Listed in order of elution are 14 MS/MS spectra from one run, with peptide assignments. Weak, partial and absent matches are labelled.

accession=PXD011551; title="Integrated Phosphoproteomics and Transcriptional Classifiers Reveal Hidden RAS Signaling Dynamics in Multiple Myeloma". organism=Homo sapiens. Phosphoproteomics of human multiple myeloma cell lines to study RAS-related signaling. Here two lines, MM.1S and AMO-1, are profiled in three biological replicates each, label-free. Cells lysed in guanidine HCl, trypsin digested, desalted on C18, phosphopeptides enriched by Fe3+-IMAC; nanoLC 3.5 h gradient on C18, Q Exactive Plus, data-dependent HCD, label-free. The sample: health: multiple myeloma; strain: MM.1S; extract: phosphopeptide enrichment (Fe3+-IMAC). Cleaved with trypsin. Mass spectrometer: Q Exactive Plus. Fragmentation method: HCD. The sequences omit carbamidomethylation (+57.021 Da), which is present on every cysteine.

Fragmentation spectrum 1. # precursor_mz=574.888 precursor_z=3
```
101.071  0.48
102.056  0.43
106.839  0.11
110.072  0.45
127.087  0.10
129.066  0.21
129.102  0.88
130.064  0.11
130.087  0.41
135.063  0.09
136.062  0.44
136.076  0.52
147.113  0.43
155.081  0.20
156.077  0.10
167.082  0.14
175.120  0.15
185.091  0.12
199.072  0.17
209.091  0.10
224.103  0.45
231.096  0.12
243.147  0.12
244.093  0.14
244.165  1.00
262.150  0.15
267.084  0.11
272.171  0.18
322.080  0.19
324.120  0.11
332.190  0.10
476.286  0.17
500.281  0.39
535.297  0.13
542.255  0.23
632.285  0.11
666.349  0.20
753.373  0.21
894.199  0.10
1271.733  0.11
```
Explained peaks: 101.07 (a2) | 102.06 (immonium E) | 129.07 (b2) | 129.10 (y1-H2O) | 130.09 (y1-NH3) | 136.08 (immonium Y) | 147.11 (y1) | 244.09 (b3) | 244.17 (y2) | 666.35 (y6) | 753.37 (y7)
Best hit: GADNDGSGS(+79.97)ESGYTTPK [0.45] or GADNDGS(+79.97)GSESGYTTPK [0.40] or none of these [0.15]

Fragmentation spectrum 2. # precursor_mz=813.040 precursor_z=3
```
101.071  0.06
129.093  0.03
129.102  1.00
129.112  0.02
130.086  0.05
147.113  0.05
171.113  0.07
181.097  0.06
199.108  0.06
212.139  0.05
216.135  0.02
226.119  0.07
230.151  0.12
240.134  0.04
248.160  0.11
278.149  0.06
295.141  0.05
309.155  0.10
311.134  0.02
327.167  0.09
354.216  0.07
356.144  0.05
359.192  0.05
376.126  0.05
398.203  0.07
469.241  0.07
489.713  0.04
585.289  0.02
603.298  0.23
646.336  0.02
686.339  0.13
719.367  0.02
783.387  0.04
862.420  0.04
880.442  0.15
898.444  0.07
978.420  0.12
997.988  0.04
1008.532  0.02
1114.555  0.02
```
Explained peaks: 101.07 (immonium Q) | 129.10 (y1-H2O) | 130.09 (y1-NH3) | 147.11 (y1) | 212.14 (b2-H2O) | 226.12 (AGP internal) | 230.15 (b2) | 248.16 (y2) | 309.16 (PTQ-H2O internal) | 327.17 (PTQ internal) | 354.22 (PQK internal) | 356.14 (PEE internal) | 359.19 (y3-H2O) | 376.13 (PPT(+79.97) internal) | 398.20 (PTQA internal) | 469.24 (PTQAA internal) | 489.71 (y8^2+) | 585.29 (y5-H2O) | 603.30 (y5) | 686.34 (y6-H3PO4) | 783.39 (y7-H3PO4) | 880.44 (y8-H3PO4) | 978.42 (y8) | 1008.53 (y9-H3PO4)
Best hit: TKPTQAAGPSS(+79.97)PQKPPT(+79.97)PEETK [0.65] or TKPTQAAGPS(+79.97)SPQKPPT(+79.97)PEETK [0.15] or TKPT(+79.97)QAAGPSSPQKPPT(+79.97)PEETK [0.05] or none of these [0.15]

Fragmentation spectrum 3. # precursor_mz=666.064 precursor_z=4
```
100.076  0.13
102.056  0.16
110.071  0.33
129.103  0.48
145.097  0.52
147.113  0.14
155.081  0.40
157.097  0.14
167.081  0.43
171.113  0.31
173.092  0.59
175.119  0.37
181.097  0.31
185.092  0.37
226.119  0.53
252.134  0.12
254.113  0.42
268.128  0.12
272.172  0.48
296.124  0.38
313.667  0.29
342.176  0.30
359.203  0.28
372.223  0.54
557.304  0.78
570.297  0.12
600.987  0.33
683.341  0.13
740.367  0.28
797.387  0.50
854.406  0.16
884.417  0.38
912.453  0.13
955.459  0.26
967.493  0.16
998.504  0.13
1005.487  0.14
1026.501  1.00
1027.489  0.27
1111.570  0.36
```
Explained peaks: 145.10 (a2) | 155.08 (b2-H2O) | 157.10 (SP-CO internal) | 167.08 (SP-H2O internal) | 173.09 (b2) | 175.12 (y1) | 185.09 (SP internal) | 226.12 (b3-H2O) | 272.17 (y2) | 313.67 (y6-H3PO4^2+) | 342.18 (y3-NH3) | 359.20 (y3) | 557.30 (y5) | 570.30 (b12^2+) | 683.34 (y7-H3PO4) | 740.37 (y8-H3PO4) | 797.39 (y9-H3PO4) | 884.42 (y10-H3PO4) | 912.45 (b10) | 955.46 (y11-H3PO4) | 998.50 (a11) | 1026.50 (b11)
Best hit: ATASPRPSSGNIPSSPTASGGGS(+79.97)PTSPR [0.99]
Modified residues: phosphorylation on S23

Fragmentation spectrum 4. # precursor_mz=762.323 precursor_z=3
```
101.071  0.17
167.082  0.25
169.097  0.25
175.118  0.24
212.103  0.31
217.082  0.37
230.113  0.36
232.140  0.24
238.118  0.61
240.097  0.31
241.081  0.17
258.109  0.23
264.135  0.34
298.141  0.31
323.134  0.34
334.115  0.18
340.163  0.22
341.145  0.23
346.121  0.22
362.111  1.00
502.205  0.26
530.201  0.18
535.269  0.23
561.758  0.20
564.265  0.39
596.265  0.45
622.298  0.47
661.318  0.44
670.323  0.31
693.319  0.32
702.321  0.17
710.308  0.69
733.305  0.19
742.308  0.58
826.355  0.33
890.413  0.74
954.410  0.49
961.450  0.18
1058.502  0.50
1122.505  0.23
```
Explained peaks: 101.07 (immonium Q) | 169.10 (b2-H2O) | 175.12 (y1) | 232.14 (y2) | 298.14 (b3-H2O) | 362.11 (PPS(+79.97) internal) | 530.20 (PPS(+79.97)PA internal) | 535.27 (y5) | 561.76 (y12^2+) | 596.27 (y13-H3PO4^2+) | 622.30 (y6) | 693.32 (y15-H3PO4^2+) | 710.31 (y15-CH4SO^2+) | 733.31 (y15-H2O^2+) | 742.31 (y15^2+) | 826.36 (y8) | 890.41 (y10-CH4SO) | 954.41 (y10) | 961.45 (y11-CH4SO) | 1058.50 (y12-CH4SO) | 1122.51 (y12)
Best hit: VSEEQTQPPS(+79.97)PAGAGM(+15.99)STAMGR [0.90]
Modified residues: phosphorylation on S10 and oxidation on M16

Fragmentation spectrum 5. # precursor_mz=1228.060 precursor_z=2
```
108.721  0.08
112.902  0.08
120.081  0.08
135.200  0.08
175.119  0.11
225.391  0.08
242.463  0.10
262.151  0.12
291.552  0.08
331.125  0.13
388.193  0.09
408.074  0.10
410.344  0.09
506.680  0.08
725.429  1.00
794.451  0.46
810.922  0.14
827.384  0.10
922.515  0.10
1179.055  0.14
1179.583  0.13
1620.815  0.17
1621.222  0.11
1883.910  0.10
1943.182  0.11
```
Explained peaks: 120.08 (immonium F) | 175.12 (y1) | 262.15 (y2) | 331.13 (b3) | 725.43 (y7) | 794.45 (y8-H3PO4) | 810.92 (y16-H3PO4^2+) | 1179.06 (prec-H3PO4^2+) | 1620.82 (y16-H3PO4)
Best hit: SQDATFSPGSEQAEKS(+79.97)PGPIVSR [0.90]
Modified residues: phosphorylation on S16

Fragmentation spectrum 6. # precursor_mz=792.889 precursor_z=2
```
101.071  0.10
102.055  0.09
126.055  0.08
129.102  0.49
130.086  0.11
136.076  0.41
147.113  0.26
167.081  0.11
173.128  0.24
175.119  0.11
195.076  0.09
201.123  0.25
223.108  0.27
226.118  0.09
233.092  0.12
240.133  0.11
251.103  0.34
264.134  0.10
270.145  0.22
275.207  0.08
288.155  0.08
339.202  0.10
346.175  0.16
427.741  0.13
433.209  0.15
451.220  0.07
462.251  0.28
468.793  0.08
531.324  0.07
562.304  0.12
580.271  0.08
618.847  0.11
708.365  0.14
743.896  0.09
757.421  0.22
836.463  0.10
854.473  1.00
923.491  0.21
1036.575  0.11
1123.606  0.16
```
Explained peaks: 101.07 (immonium Q) | 102.06 (immonium E) | 129.10 (y1-H2O) | 130.09 (y1-NH3) | 136.08 (immonium Y) | 147.11 (y1) | 173.13 (SI-CO internal) | 201.12 (SI internal) | 223.11 (a2) | 233.09 (b2-H2O) | 251.10 (b2) | 270.15 (SIS-H2O internal) | 275.21 (y2) | 288.16 (SIS internal) | 346.18 (b3-H2O) | 427.74 (y7^2+) | 433.21 (b4-H2O) | 451.22 (b4) | 462.25 (y8-H3PO4^2+) | 531.32 (y4) | 562.30 (y10-H3PO4^2+) | 580.27 (PPEQQ internal) | 618.85 (y11-H3PO4^2+) | 708.37 (PPEQQK internal) | 743.90 (prec-H3PO4^2+) | 757.42 (y6) | 836.46 (y7-H2O) | 854.47 (y7) | 923.49 (y8-H3PO4) | 1036.58 (y9-H3PO4) | 1123.61 (y10-H3PO4)
Best hit: YSISLS(+79.97)PPEQQKK [0.99]
Modified residues: phosphorylation on S6

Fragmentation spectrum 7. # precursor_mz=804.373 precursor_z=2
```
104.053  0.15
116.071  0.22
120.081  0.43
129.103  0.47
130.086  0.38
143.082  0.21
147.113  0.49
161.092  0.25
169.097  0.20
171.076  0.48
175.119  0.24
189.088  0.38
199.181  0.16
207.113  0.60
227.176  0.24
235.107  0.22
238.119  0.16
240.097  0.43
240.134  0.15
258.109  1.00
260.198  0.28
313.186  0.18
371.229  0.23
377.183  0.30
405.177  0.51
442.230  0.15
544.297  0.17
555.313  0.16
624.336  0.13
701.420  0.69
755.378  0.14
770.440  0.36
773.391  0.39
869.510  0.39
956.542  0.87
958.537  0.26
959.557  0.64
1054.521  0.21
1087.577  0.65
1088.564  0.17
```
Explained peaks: 104.05 (immonium M) | 120.08 (immonium F) | 129.10 (y1-H2O) | 130.09 (y1-NH3) | 147.11 (y1) | 161.09 (a2) | 171.08 (b2-H2O) | 189.09 (b2) | 207.11 (SF-CO internal) | 235.11 (SF internal) | 258.11 (b3-H2O) | 260.20 (y2) | 313.19 (PSK internal) | 371.23 (y3-H2O) | 405.18 (b4-H2O) | 442.23 (PSKE internal) | 544.30 (y10-H3PO4^2+) | 555.31 (PSKEI internal) | 701.42 (y6) | 770.44 (y7-H3PO4) | 869.51 (y8-H3PO4) | 956.54 (y9-H3PO4) | 1054.52 (y9) | 1087.58 (y10-H3PO4)
Best hit: STSFMSVS(+79.97)PSKEIK [0.95] or STSFMSVSPS(+79.97)KEIK [0.05]
Modified residues: phosphorylation on S8

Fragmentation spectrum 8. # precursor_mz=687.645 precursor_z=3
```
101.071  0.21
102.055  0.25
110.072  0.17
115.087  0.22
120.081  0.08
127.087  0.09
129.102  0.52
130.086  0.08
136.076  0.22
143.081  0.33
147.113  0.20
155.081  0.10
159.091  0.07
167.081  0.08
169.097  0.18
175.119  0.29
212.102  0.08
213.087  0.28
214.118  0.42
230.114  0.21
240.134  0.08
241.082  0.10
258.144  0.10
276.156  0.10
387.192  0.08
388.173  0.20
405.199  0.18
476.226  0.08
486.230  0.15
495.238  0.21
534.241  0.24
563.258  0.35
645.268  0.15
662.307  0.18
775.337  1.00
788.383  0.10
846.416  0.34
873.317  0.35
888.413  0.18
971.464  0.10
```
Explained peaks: 101.07 (immonium Q) | 102.06 (immonium E) | 129.10 (y1-H2O) | 130.09 (y1-NH3) | 136.08 (immonium Y) | 147.11 (y1) | 212.10 (TQ-H2O internal) | 213.09 (PD internal) | 230.11 (TQ internal) | 258.14 (y2-H2O) | 276.16 (y2) | 387.19 (y3-H2O) | 388.17 (y3-NH3) | 405.20 (y3) | 476.23 (b4-H2O) | 495.24 (b9-H3PO4^2+) | 534.24 (y4) | 563.26 (b5-H3PO4) | 645.27 (y5-NH3) | 662.31 (y5) | 775.34 (b7-H3PO4) | 846.42 (y7) | 873.32 (b7) | 888.41 (b8-H3PO4)
Best hit: RSYSS(+79.97)PDITQAIQEEEK [0.55] or RSYS(+79.97)SPDITQAIQEEEK [0.30] or RS(+79.97)YSSPDITQAIQEEEK [0.15]

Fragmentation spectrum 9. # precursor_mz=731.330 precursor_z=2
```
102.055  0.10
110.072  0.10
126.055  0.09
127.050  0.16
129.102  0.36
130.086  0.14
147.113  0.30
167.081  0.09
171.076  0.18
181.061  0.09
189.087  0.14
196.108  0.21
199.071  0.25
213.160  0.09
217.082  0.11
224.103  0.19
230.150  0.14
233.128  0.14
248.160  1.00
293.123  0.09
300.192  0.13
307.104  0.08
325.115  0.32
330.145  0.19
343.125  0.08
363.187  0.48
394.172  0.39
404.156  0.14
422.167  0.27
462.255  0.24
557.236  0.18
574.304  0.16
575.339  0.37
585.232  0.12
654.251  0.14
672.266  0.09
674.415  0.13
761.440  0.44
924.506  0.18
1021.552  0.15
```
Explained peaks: 102.06 (a1) | 129.10 (y1-H2O) | 130.09 (y1-NH3) | 147.11 (y1) | 189.09 (a2) | 199.07 (b2-H2O) | 213.16 (VL internal) | 217.08 (b2) | 230.15 (y2-H2O) | 248.16 (y2) | 300.19 (SVL internal) | 343.13 (b4-H3PO4) | 363.19 (y3) | 462.26 (y4) | 574.30 (y11-H3PO4^2+) | 575.34 (y5) | 674.42 (y6) | 761.44 (y7) | 924.51 (y8) | 1021.55 (y9)
Best hit: ESGS(+79.97)PYSVLVDTK [0.99]
Modified residues: phosphorylation on S4

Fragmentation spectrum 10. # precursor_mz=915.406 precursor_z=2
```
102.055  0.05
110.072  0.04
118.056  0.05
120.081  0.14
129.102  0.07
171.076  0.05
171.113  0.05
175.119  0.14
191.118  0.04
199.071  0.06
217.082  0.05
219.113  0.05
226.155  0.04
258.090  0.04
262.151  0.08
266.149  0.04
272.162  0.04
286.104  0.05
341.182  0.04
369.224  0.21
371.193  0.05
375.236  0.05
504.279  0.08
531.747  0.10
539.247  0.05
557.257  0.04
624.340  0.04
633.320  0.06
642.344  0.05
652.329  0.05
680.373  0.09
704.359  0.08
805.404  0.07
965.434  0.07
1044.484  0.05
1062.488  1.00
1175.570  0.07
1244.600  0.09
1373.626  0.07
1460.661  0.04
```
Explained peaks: 102.06 (immonium E) | 171.11 (b2) | 175.12 (y1) | 199.07 (SE-H2O internal) | 217.08 (SE internal) | 258.09 (PC internal) | 262.15 (y2) | 272.16 (b3) | 341.18 (b4-H2O) | 375.24 (y3) | 504.28 (y4) | 531.75 (y9^2+) | 557.26 (b6-H3PO4) | 633.32 (y5) | 704.36 (y6) | 805.40 (y7) | 965.43 (y8) | 1044.48 (y9-H2O) | 1062.49 (y9) | 1175.57 (y10) | 1244.60 (y11-H3PO4) | 1373.63 (y12-H3PO4) | 1460.66 (y13-H3PO4)
Best hit: LGTSES(+79.97)LPCTAEELSR [0.95]
Modified residues: phosphorylation on S6

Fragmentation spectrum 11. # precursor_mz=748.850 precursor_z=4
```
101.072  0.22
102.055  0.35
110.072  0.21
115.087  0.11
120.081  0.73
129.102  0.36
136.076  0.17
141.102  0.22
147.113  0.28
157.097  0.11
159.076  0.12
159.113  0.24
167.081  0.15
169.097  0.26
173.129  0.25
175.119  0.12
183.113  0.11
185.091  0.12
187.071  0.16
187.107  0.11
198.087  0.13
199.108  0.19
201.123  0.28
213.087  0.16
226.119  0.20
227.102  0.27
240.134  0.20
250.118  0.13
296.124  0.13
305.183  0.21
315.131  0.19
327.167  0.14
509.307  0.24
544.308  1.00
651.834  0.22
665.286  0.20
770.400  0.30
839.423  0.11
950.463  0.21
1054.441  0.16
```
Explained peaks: 101.07 (immonium Q) | 102.06 (immonium E) | 110.07 (immonium H) | 120.08 (immonium F) | 129.10 (y1-H2O) | 136.08 (immonium Y) | 141.10 (PA-CO internal) | 147.11 (y1) | 157.10 (VG internal) | 159.08 (AS internal) | 159.11 (SV-CO internal) | 169.10 (PA internal) | 173.13 (a2) | 183.11 (b2-H2O) | 185.09 (PD-CO internal) | 187.07 (GE internal) | 187.11 (SV internal) | 199.11 (PE-CO internal) | 201.12 (b2) | 213.09 (PD internal) | 226.12 (QP internal) | 227.10 (PE internal) | 240.13 (PAA internal) | 305.18 (y3) | 315.13 (GEQ internal) | 327.17 (PAAS internal) | 544.31 (y6) | 665.29 (PDVTHD internal) | 770.40 (y8) | 839.42 (y9-H3PO4)
Best hit: LSVGEQPDVTHDPYEFLQS(+79.97)PEPAASAK [0.55] or none of these [0.45]

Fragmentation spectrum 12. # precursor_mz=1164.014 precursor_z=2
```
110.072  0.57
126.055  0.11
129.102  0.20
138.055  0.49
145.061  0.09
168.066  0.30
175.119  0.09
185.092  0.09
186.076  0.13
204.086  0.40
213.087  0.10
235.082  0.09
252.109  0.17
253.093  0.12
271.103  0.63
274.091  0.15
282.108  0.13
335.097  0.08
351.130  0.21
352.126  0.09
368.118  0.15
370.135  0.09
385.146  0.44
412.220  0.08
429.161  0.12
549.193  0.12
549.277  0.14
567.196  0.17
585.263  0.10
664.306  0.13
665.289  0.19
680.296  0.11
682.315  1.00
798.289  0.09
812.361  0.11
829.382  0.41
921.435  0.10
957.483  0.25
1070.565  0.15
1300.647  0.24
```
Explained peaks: 110.07 (immonium H) | 145.06 (b2) | 185.09 (PS internal) | 213.09 (PD internal) | 252.11 (NH internal) | 253.09 (y2-H2O) | 271.10 (y2) | 368.12 (y3-NH3) | 385.15 (y3) | 412.22 (PSIN internal) | 429.16 (PDSE internal) | 549.28 (PSINH internal) | 585.26 (y5) | 664.31 (y6-H2O) | 665.29 (y6-NH3) | 682.32 (y6) | 812.36 (y7-NH3) | 829.38 (y7) | 957.48 (y8) | 1070.57 (y9) | 1300.65 (y11)
Best hit: SGSSS(+79.97)PDSEITELKFPSINHD [0.35] or SGSS(+79.97)SPDSEITELKFPSINHD [0.25] or SGS(+79.97)SSPDSEITELKFPSINHD [0.15] or SGSSSPDS(+79.97)EITELKFPSINHD [0.05] or none of these [0.20]

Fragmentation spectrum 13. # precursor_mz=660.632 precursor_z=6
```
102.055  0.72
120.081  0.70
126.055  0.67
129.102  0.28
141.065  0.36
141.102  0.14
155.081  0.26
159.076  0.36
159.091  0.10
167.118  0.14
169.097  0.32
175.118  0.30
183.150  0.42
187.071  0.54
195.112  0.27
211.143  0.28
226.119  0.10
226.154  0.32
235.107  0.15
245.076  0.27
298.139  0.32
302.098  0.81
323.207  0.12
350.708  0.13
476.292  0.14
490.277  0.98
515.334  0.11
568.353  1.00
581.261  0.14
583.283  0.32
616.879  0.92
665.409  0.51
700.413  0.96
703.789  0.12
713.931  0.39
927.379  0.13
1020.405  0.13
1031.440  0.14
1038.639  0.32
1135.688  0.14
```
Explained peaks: 102.06 (immonium E) | 120.08 (immonium F) | 141.10 (PA-CO internal) | 155.08 (GP internal) | 159.08 (a2) | 167.12 (PP-CO internal) | 169.10 (PA internal) | 175.12 (y1) | 183.15 (LP-CO internal) | 187.07 (b2) | 195.11 (PP internal) | 211.14 (LP internal) | 226.12 (GPA internal) | 226.15 (PK internal) | 245.08 (DE internal) | 298.14 (PAE internal) | 302.10 (b3) | 323.21 (PPK internal) | 350.71 (y6^2+) | 476.29 (y13^3+) | 490.28 (y4) | 568.35 (y10^2+) | 583.28 (PVRDD internal) | 616.88 (y11^2+) | 665.41 (y12^2+) | 700.41 (y6) | 713.93 (y13^2+) | 1031.44 (b9) | 1038.64 (y9) | 1135.69 (y10)
Best hit: ADDFPVRDDPS(+79.97)DVT(+79.97)DEDEGPAEPPPPPKLPLPAFR [0.90]
Modified residues: phosphorylation on S11 and phosphorylation on T14

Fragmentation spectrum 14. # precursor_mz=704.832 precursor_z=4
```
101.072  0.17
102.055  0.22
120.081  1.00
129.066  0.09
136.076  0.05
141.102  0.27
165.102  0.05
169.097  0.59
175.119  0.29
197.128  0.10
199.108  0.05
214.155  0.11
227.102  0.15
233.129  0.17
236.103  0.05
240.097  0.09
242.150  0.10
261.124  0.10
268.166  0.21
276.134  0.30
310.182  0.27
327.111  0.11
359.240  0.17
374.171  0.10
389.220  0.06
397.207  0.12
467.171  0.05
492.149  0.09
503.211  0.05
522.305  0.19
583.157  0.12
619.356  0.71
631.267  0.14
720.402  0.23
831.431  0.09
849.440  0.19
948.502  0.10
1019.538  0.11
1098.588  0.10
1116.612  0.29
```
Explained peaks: 101.07 (immonium Q) | 102.06 (immonium E) | 120.08 (immonium F) | 136.08 (immonium Y) | 141.10 (PA-CO internal) | 169.10 (PA internal) | 175.12 (y1) | 197.13 (VP internal) | 199.11 (TP internal) | 214.16 (QI-CO internal) | 227.10 (PE internal) | 233.13 (PY-CO internal) | 242.15 (QI internal) | 261.12 (PY internal) | 268.17 (VPA internal) | 276.13 (QF internal) | 310.18 (y5^2+) | 359.24 (y3) | 374.17 (PEF internal) | 389.22 (FQI internal) | 397.21 (PAVE internal) | 503.21 (PEFE internal) | 522.31 (y4) | 583.16 (b5) | 619.36 (y5) | 631.27 (PEFEQ internal) | 720.40 (y6) | 831.43 (y7-H2O) | 849.44 (y7) | 1098.59 (y10-H2O) | 1116.61 (y10)
Best hit: ASS(+79.97)PCPEFEQFQIVPAVETPYLAR [0.65] or AS(+79.97)SPCPEFEQFQIVPAVETPYLAR [0.25]